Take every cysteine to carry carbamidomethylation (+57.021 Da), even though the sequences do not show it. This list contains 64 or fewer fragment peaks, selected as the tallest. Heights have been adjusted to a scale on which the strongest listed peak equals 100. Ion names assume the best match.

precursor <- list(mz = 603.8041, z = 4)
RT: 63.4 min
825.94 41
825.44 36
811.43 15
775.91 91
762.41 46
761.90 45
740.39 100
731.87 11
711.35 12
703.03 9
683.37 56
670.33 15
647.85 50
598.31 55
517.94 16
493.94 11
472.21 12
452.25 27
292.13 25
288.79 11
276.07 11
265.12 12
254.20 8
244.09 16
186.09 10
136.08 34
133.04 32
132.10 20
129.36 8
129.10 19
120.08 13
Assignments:
y1: 132.10
immonium C(cam): 133.04
int(AN): 186.09
int(DGA): 244.09
int(DC): 276.07
y2: 292.13
b14^3: 493.94
b11^2: 598.31
b12^2: 647.85
b13^2: 683.37
b14-NH3^2: 731.87
b14^2: 740.39
b15^2: 775.91
b16^2: 825.44
b16^2 isotope: 825.94
Top hit: KPRPTRAEGSDVANAVLDGADCI (fairly confident)
Calculated mass: 2411.1863 Da | Precursor mass error: +0.4 ppm | Protein's organism: Homo sapiens

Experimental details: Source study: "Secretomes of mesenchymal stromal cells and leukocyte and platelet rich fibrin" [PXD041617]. The sample was sourced from Homo sapiens. The peptides result from digestion with trypsin. Instrument: LTQ Orbitrap Elite (fragmentation by HCD).